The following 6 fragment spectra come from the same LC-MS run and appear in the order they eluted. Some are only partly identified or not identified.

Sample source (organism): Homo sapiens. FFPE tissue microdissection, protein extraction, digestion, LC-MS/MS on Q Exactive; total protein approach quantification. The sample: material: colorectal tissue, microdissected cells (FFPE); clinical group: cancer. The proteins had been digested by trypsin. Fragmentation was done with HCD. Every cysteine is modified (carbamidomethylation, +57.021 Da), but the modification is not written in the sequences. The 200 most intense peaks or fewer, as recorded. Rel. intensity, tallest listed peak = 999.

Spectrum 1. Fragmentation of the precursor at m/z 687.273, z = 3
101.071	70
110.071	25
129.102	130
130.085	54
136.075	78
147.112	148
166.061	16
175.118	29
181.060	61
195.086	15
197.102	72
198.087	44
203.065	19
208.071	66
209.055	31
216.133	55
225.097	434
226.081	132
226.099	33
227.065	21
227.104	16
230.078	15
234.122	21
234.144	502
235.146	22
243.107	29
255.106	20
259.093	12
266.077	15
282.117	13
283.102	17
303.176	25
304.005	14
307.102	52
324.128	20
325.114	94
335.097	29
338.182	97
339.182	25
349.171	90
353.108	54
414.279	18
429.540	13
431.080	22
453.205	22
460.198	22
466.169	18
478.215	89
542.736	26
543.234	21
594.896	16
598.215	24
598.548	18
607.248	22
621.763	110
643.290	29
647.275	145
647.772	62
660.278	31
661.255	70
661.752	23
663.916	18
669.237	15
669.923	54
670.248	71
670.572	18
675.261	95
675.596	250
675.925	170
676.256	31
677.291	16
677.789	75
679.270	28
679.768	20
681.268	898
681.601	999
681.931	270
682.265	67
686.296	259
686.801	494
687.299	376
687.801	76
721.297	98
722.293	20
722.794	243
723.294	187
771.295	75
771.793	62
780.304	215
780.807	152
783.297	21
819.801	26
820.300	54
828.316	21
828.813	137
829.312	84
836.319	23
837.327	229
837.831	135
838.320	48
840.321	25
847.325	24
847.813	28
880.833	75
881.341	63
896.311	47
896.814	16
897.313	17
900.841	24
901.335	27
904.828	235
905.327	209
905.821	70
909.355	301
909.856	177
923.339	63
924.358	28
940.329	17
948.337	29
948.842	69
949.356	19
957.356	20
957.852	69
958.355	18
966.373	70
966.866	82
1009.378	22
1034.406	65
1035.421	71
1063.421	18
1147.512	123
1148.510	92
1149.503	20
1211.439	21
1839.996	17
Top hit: QNGSNDSDRYSDNEEDSK
ID confidence: 0.99
Other contenders: none found
Identified fragments: 147.11 y(1) | 234.14 y(2) | 349.17 y(3) | 478.22 y(4) | 607.25 y(5) | 721.30 y(6) | 836.32 y(7) | 621.76 y(10)^2+ | 679.27 y(11)^2+ | 722.79 y(12)^2+ | 780.30 y(13)^2+ | 837.33 y(14)^2+ | 880.83 y(15)^2+ | 909.36 y(16)^2+ | 966.37 y(17)^2+ | 243.11 b(2) | 957.36 b(17)^2+ | 129.10 y(1)-H2O | 130.09 y(1)-NH3 | 216.13 y(2)-H2O | 460.20 y(4)-H2O | 771.30 y(13)-H2O^2+ | 828.32 y(14)-H2O^2+ | 828.81 y(14)-NH3^2+ | 900.84 y(16)-NH3^2+ | 957.85 y(17)-NH3^2+ | 225.10 b(2)-H2O | 226.08 b(2)-NH3 | 282.12 b(3)-H2O | 283.10 b(3)-NH3 | 598.22 b(6)-H2O | 661.26 b(12)-H2O^2+ | 783.30 b(14)-NH3^2+ | 847.33 b(15)-H2O^2+ | 847.81 b(15)-NH3^2+ | 904.83 b(16)-H2O^2+ | 948.34 b(17)-H2O^2+ | 948.84 b(17)-NH3^2+ | 101.07 a(1) | 681.27 prec-H2O^3+ | 203.07 int(DS) | 230.08 int(ND) | 259.09 int(EE) | 136.08 Y immonium | 226.10 b(2)-H2O iso1 | 235.15 y(2) iso1 | 661.75 b(12)-H2O^2+ iso1 | 679.77 y(11)^2+ iso1 | 681.60 prec-H2O^3+ iso1 | 681.93 prec-H2O^3+ iso2 | 682.27 prec-H2O^3+ iso3 | 723.29 y(12)^2+ iso1 | 771.79 y(13)-H2O^2+ iso1 | 780.81 y(13)^2+ iso1 | 829.31 y(14)-NH3^2+ iso1 | 837.83 y(14)^2+ iso1 | 881.34 y(15)^2+ iso1 | 905.33 b(16)-H2O^2+ iso1 | 905.82 b(16)-H2O^2+ iso2 | 909.86 y(16)^2+ iso1 | 958.36 y(17)-NH3^2+ iso1

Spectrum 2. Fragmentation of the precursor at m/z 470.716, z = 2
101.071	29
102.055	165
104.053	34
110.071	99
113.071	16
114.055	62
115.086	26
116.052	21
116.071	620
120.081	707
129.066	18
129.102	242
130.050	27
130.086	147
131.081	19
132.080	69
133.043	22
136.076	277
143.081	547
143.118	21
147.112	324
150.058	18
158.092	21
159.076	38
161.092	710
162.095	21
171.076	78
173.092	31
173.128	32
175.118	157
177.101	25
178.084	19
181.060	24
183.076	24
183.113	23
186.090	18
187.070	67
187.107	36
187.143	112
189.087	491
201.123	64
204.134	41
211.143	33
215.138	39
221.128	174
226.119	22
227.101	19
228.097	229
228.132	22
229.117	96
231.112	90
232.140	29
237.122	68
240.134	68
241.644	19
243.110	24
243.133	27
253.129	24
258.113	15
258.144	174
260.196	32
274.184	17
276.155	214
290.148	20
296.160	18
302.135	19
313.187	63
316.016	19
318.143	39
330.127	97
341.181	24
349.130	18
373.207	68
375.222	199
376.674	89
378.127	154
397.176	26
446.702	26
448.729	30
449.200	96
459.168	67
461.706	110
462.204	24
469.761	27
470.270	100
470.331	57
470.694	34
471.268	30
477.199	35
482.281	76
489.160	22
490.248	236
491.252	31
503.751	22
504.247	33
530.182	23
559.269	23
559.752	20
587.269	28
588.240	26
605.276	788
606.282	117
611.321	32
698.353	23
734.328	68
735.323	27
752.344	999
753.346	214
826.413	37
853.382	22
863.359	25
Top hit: STFN[+0.9840]DVEK
ID confidence: 0.99
Other contenders: none found
Identified fragments: 147.11 y(1) | 276.16 y(2) | 375.22 y(3) | 490.25 y(4) | 605.28 y(5) | 752.34 y(6) | 376.67 y(6)^2+ | 189.09 b(2) | 129.10 y(1)-H2O | 130.09 y(1)-NH3 | 258.14 y(2)-H2O | 587.27 y(5)-H2O | 734.33 y(6)-H2O | 171.08 b(2)-H2O | 318.14 b(3)-H2O | 161.09 a(2) | 461.71 prec-H2O^2+ | 201.12 int(VE-CO) | 229.12 int(VE) | 330.13 int(N[+0.9840]DV) | 378.13 int(FN[+0.9840]D) | 459.17 int(N[+0.9840]DVE) | 477.20 int(FN[+0.9840]DV) | 102.06 E immonium | 120.08 F immonium | 162.10 a(2) iso1 | 462.20 prec-H2O^2+ iso1 | 491.25 y(4) iso1 | 606.28 y(5) iso1 | 753.35 y(6) iso1

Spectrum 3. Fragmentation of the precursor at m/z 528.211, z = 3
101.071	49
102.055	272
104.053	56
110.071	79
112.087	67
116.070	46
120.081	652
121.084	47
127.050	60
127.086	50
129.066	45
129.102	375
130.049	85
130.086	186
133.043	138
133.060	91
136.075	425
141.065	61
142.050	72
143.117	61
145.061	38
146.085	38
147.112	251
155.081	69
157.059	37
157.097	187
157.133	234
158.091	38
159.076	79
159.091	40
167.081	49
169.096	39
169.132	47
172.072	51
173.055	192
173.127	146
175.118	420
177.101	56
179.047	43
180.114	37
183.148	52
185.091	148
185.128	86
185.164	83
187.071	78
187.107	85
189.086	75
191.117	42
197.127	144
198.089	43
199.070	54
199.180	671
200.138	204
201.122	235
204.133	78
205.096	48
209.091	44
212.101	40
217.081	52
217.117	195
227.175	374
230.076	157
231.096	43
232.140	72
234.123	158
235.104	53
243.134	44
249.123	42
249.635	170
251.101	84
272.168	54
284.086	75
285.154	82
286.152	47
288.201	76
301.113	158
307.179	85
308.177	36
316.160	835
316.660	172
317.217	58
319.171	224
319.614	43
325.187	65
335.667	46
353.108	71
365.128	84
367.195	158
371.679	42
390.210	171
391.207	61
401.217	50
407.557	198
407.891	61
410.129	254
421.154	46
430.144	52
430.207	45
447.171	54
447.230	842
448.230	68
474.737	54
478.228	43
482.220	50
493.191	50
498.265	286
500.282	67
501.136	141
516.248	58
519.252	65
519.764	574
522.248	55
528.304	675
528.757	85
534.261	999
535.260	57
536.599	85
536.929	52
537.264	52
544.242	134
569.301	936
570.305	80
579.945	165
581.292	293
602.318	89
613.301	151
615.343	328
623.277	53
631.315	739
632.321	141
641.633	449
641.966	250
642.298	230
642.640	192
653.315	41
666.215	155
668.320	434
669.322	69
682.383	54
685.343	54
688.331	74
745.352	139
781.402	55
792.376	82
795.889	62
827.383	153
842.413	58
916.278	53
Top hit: EGDCGFGDGGPSGASGR
ID confidence: 0.99
Other contenders: none found
Identified fragments: 175.12 y(1) | 232.14 y(2) | 319.17 y(3) | 390.21 y(4) | 447.23 y(5) | 534.26 y(6) | 631.32 y(7) | 316.16 y(7)^2+ | 688.33 y(8) | 745.35 y(9) | 187.07 b(2) | 666.22 b(6) | 158.09 y(1)-NH3 | 430.21 y(5)-NH3 | 516.25 y(6)-H2O | 613.30 y(7)-H2O | 335.67 y(8)-H2O^2+ | 284.09 b(3)-H2O | 501.14 b(5)-H2O | 102.06 a(1) | 159.08 a(2) | 212.10 int(GGP) | 230.08 int(GDG) | 365.13 int(CGF) | 112.09 R-NH3 immonium | 120.08 F immonium | 133.04 C(cam) immonium | 121.08 F immonium iso1 | 316.66 y(7)^2+ iso1 | 448.23 y(5) iso1 | 535.26 y(6) iso1 | 632.32 y(7) iso1

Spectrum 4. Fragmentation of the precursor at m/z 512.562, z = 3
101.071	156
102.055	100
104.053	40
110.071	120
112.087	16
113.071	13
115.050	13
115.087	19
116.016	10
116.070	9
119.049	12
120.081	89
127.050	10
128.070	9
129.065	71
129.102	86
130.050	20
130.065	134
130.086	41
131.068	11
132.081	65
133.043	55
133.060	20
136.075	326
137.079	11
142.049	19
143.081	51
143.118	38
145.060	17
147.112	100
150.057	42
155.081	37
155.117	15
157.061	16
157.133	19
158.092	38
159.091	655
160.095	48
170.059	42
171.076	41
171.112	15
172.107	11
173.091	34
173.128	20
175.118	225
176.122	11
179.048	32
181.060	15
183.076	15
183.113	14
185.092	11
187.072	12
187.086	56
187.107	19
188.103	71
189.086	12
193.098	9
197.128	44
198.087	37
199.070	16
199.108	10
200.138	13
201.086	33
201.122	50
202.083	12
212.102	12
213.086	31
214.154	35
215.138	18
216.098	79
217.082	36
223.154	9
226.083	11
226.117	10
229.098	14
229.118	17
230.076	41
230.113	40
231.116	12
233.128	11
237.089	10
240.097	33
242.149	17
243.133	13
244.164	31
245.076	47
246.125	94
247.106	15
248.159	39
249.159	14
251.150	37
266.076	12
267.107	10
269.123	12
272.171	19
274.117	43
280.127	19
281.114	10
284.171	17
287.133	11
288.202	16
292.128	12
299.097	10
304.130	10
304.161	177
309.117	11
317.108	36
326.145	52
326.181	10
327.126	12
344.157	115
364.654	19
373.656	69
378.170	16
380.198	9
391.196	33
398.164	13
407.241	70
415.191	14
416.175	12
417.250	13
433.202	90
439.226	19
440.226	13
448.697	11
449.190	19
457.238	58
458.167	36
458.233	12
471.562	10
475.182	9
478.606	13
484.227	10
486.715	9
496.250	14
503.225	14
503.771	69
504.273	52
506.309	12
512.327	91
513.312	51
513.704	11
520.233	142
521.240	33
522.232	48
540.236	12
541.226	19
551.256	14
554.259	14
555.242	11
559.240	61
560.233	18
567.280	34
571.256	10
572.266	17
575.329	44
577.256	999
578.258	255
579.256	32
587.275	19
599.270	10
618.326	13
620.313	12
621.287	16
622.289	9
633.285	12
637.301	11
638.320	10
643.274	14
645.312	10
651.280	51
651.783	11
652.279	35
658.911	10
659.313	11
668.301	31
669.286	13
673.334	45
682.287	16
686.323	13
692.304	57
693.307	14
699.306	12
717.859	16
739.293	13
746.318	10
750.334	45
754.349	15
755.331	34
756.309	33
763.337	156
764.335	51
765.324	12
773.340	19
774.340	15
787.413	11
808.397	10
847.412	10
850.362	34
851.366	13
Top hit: NTQIDNSWGSEER
ID confidence: 0.65
Other contenders: NTQIN[+0.9840]NSWGSEER (0.20)
Identified fragments for the leading candidate: 175.12 y(1) | 304.16 y(2) | 433.20 y(3) | 520.23 y(4) | 577.26 y(5) | 763.34 y(6) | 850.36 y(7) | 216.10 b(2) | 344.16 b(3) | 457.24 b(4) | 572.27 b(5) | 773.34 b(7) | 158.09 y(1)-NH3 | 287.13 y(2)-NH3 | 415.19 y(3)-H2O | 416.18 y(3)-NH3 | 559.24 y(5)-H2O | 560.23 y(5)-NH3 | 280.13 y(5)-H2O^2+ | 373.66 y(6)-NH3^2+ | 198.09 b(2)-H2O | 199.07 b(2)-NH3 | 326.15 b(3)-H2O | 327.13 b(3)-NH3 | 439.23 b(4)-H2O | 554.26 b(5)-H2O | 555.24 b(5)-NH3 | 668.30 b(6)-H2O | 669.29 b(6)-NH3 | 755.33 b(7)-H2O | 756.31 b(7)-NH3 | 188.10 a(2) | 127.05 int(GS-H2O) | 145.06 int(GS) | 189.09 int(SE-CO) | 201.12 int(ID-CO) | 202.08 int(NS) | 212.10 int(TQ-H2O) | 214.15 int(QI-CO) | 217.08 int(SE) | 229.12 int(ID) | 230.08 int(DN) | 230.11 int(TQ) | 242.15 int(QI) | 246.13 int(SW-CO) | 274.12 int(SW) | 299.10 int(DNS-H2O) | 317.11 int(DNS) | 101.07 Q immonium | 102.06 E immonium | 112.09 R-NH3 immonium | 159.09 W immonium | 160.10 W immonium iso1 | 176.12 y(1) iso1 | 231.12 int(TQ) iso1 | 521.24 y(4) iso1 | 578.26 y(5) iso1 | 764.34 y(6) iso1 | 774.34 b(7) iso1 | 851.37 y(7) iso1

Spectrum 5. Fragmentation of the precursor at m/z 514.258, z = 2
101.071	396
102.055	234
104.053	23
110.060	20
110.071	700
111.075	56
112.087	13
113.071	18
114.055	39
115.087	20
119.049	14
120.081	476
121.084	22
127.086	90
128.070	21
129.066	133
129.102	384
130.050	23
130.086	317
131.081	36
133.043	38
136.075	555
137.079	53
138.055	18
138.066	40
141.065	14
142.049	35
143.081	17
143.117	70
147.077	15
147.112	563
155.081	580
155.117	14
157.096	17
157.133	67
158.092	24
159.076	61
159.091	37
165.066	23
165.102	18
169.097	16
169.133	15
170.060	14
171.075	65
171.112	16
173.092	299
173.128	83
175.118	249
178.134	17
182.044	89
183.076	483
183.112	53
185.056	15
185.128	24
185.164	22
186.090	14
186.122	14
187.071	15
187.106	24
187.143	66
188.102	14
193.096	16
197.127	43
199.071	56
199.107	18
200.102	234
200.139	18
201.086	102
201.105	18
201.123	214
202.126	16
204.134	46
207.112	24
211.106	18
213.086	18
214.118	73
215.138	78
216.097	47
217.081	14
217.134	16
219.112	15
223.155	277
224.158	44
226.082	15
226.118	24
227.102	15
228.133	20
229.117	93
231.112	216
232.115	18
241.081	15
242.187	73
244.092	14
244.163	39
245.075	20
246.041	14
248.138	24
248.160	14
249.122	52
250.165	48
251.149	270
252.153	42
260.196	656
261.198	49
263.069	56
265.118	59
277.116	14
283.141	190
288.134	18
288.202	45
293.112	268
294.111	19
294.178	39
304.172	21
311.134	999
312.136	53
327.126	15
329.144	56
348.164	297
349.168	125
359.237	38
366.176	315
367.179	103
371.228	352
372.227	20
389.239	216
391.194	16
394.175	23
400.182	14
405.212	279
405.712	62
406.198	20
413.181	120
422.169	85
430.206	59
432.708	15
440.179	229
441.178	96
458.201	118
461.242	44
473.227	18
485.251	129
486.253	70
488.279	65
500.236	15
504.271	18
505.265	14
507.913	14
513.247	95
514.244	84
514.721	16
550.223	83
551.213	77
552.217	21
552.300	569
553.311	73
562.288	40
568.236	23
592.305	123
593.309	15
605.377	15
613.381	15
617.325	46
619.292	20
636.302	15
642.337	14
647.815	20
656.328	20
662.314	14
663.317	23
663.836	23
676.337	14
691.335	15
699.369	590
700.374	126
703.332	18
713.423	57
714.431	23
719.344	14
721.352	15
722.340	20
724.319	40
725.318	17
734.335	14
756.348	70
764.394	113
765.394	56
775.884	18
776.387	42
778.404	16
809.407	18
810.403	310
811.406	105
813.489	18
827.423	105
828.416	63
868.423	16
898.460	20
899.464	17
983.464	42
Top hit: EAQFYEIK
ID confidence: 0.99
Other contenders: none found
Identified fragments: 147.11 y(1) | 260.20 y(2) | 389.24 y(3) | 552.30 y(4) | 699.37 y(5) | 827.42 y(6) | 898.46 y(7) | 201.09 b(2) | 329.14 b(3) | 129.10 y(1)-H2O | 130.09 y(1)-NH3 | 242.19 y(2)-H2O | 371.23 y(3)-H2O | 810.40 y(6)-NH3 | 405.21 y(6)-H2O^2+ | 183.08 b(2)-H2O | 311.13 b(3)-H2O | 458.20 b(4)-H2O | 102.06 a(1) | 173.09 a(2) | 200.10 int(AQ) | 265.12 int(YE-CO) | 293.11 int(YE) | 406.20 int(YEI) | 422.17 int(FYE-H2O) | 440.18 int(FYE) | 568.24 int(QFYE) | 101.07 Q immonium | 120.08 F immonium | 136.08 Y immonium | 121.08 F immonium iso1 | 137.08 Y immonium iso1 | 201.11 int(AQ) iso1 | 261.20 y(2) iso1 | 312.14 b(3)-H2O iso1 | 405.71 y(6)-H2O^2+ iso1 | 700.37 y(5) iso1 | 811.41 y(6)-NH3 iso1 | 899.46 y(7) iso1

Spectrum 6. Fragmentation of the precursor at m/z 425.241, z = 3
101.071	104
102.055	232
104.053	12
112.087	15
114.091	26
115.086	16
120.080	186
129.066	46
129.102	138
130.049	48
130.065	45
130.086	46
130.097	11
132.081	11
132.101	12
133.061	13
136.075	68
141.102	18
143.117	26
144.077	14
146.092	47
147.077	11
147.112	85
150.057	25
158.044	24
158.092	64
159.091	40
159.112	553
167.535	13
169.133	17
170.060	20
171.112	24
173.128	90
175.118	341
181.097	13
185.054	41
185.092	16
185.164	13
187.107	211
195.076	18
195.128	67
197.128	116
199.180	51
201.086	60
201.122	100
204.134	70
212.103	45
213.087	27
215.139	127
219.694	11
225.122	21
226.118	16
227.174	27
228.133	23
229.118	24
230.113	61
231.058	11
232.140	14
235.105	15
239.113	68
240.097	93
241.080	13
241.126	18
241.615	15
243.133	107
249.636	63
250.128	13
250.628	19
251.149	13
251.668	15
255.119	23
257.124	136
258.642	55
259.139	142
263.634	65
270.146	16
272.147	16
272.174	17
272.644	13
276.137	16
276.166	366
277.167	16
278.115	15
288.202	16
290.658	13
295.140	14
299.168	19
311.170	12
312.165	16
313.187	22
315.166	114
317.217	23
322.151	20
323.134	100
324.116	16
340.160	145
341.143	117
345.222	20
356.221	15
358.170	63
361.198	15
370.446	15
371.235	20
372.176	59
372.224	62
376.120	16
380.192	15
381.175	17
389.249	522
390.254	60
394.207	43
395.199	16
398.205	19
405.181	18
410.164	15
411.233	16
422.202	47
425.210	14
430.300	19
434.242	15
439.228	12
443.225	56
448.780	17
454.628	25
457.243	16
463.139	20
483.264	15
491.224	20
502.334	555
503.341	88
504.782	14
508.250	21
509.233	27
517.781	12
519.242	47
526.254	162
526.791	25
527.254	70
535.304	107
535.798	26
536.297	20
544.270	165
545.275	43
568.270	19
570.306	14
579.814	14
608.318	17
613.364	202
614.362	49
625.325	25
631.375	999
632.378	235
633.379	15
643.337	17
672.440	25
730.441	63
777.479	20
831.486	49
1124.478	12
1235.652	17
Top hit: SVQQTVELLTR
ID confidence: 0.99
Other contenders: none found
Identified fragments: 175.12 y(1) | 276.17 y(2) | 389.25 y(3) | 195.13 y(3)^2+ | 502.33 y(4) | 251.67 y(4)^2+ | 631.38 y(5) | 730.44 y(6) | 831.49 y(7) | 187.11 b(2) | 315.17 b(3) | 443.23 b(4) | 544.27 b(5) | 643.34 b(6) | 158.09 y(1)-NH3 | 259.14 y(2)-NH3 | 371.24 y(3)-H2O | 372.22 y(3)-NH3 | 613.36 y(5)-H2O | 535.30 y(9)-H2O^2+ | 535.80 y(9)-NH3^2+ | 625.33 b(6)-H2O | 159.11 a(2) | 173.13 int(TV-CO) | 197.13 int(LT-H2O) | 199.18 int(LL-CO) | 201.12 int(TV) | 212.10 int(QT-H2O) | 215.14 int(LT) | 225.12 int(EL-H2O) | 227.17 int(LL) | 228.13 int(VQ) | 229.12 int(VE) | 230.11 int(QT) | 243.13 int(EL) | 257.12 int(QQ) | 340.16 int(QQT-H2O) | 358.17 int(QQT) | 101.07 Q immonium | 102.06 E immonium | 112.09 R-NH3 immonium | 277.17 y(2) iso1 | 390.25 y(3) iso1 | 503.34 y(4) iso1 | 536.30 y(9)-NH3^2+ iso1 | 545.28 b(5) iso1 | 614.36 y(5)-H2O iso1 | 632.38 y(5) iso1 | 633.38 y(5) iso2